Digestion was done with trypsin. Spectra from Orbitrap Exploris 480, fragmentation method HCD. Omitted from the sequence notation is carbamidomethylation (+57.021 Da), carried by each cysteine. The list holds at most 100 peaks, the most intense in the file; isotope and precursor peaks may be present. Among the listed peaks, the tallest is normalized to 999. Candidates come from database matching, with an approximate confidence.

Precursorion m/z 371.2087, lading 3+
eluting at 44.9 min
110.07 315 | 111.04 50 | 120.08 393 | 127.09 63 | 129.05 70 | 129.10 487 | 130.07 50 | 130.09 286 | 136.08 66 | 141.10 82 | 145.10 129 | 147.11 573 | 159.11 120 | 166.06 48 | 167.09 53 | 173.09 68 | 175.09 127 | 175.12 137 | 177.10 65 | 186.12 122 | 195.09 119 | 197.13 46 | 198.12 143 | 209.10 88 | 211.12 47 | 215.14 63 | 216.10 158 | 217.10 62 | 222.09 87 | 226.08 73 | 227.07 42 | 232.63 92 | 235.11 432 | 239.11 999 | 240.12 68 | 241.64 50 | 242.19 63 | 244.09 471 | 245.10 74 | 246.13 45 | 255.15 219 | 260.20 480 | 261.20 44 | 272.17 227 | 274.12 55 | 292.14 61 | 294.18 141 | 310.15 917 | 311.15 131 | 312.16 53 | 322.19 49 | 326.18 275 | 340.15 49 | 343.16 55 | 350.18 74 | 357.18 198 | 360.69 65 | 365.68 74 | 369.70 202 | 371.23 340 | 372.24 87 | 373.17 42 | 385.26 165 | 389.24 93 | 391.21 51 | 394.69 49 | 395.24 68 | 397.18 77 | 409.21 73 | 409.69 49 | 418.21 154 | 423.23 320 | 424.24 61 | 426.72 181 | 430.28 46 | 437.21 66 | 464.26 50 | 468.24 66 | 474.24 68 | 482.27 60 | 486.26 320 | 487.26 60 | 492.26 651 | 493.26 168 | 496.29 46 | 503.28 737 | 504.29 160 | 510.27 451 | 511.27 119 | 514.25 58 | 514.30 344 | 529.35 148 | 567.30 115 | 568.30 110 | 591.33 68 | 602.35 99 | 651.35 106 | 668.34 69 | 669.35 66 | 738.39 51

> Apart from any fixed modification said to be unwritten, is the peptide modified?
The answer is no.

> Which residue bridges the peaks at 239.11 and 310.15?
Here the gap is 71.04, a match for alanine (A) with its residue mass of 71.04.

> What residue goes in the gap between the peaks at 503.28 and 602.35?
A residue mass of 99.07, that of valine (V), matches the observed gap of 99.07.

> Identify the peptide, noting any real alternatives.
THALSVNELK
Conf.: 0.99

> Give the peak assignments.
imm. H (110.07), y1-H2O (129.10), y1-NH3 (130.09), y1 (147.11), int. HA (209.10), a2 (211.12), int. NE-CO (216.10), int. NE-H2O (226.08), b2 (239.11), b2 13C (240.12), y2-H2O (242.19), int. NE (244.09), int. NE 13C (245.10), y2 (260.20), y2 13C (261.20), b3-H2O (292.14), b3 (310.15), b3 13C (311.15), b3 13C2 (312.16), int. HAL (322.19), int. VNE (343.16), int. NEL (357.18), y3-H2O (371.23), y3-H2O 13C (372.24), y3 (389.24), a4 (395.24), b4 (423.23), b4 13C (424.24), a5 (482.27), y4-NH3 (486.26), y4-NH3 13C (487.26), b5-H2O (492.26), b5-H2O 13C (493.26), y4 (503.28), y4 13C (504.29), b5 (510.27), b5 13C (511.27), b6-H2O (591.33), y5 (602.35)
Further peaks fit a co-eluting peptide: DFNSHELPR [z=3] - y1 (175.12), y2 (272.17), y3 (385.26), y4 (514.30), y5 (651.35), y6 (738.39)